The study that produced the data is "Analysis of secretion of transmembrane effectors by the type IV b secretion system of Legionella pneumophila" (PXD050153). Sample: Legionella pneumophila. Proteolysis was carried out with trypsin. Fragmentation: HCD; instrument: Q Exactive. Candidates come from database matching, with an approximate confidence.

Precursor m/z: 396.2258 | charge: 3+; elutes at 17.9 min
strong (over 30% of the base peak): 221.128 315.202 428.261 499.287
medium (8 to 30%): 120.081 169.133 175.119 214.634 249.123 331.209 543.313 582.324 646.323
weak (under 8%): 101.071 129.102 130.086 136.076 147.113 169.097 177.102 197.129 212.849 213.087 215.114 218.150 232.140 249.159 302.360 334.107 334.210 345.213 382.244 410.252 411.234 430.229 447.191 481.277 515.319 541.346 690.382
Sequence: KAIDAM(ox)IPVGR (99%)
Modified residues: oxidation on M6; Elemental formula: C51H91N15O15S; Calculated monoisotopic mass: 1185.6540 Da; Share of listed intensity explained: 56%; Bond coverage: 6 of 10; Species: Legionella pneumophila; Specificity: one end was not made by the enzyme
Peaks accounted for: 169.133 = PV-CO internal, 175.119 = y1, 197.129 = PV internal, 214.634 = y4 2+, 215.114 = y2-NH3, 232.140 = y2, 331.209 = y3, 334.107 = DAM(ox) internal, 410.252 = y4-H2O, 411.234 = y4-NH3, 428.261 = y4, 447.191 = IDAM(ox) internal, 481.277 = b5-H2O, 499.287 = b5, 541.346 = y5, 582.324 = b6-CH4SO, 646.323 = b6